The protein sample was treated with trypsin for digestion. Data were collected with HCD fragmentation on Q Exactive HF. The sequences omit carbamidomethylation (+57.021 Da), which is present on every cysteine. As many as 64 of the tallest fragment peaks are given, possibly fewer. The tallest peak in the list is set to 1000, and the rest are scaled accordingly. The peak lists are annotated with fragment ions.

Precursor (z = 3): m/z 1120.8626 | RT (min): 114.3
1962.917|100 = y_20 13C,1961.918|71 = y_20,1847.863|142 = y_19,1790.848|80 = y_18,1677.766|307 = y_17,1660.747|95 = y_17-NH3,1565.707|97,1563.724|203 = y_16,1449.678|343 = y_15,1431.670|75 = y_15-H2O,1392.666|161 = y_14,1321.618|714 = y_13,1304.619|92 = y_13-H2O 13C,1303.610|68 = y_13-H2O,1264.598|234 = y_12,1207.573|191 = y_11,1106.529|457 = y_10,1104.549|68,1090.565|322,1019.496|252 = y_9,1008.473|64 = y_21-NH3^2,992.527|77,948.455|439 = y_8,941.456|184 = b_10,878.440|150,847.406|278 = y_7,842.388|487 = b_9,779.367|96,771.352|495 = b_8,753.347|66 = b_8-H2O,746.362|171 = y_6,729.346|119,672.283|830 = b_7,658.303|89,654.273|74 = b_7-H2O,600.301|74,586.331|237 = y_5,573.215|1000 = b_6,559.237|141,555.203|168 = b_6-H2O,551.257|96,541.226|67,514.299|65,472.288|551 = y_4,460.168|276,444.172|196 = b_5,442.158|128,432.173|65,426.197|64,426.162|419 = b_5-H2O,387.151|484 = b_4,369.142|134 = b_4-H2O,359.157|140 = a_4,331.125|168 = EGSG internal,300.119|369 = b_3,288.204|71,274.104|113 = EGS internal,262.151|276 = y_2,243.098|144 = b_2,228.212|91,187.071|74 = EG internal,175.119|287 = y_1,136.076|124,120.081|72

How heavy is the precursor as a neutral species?
With 1.00728 as the proton mass, (m/z − 1.00728) × 3 = 3359.566 Da.

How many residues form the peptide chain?
The peptide is 36 residues long.

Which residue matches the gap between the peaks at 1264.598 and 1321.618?
Gap 57.020: glycine (G), residue mass 57.021.

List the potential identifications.
[+42.0106]-AEGSGEVVAVSATGAANGLNNGAGGTSATTCNPLSR [almost certain]

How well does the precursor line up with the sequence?
m/z calculated: 1120.8622. Resulting error: +0.4 ppm.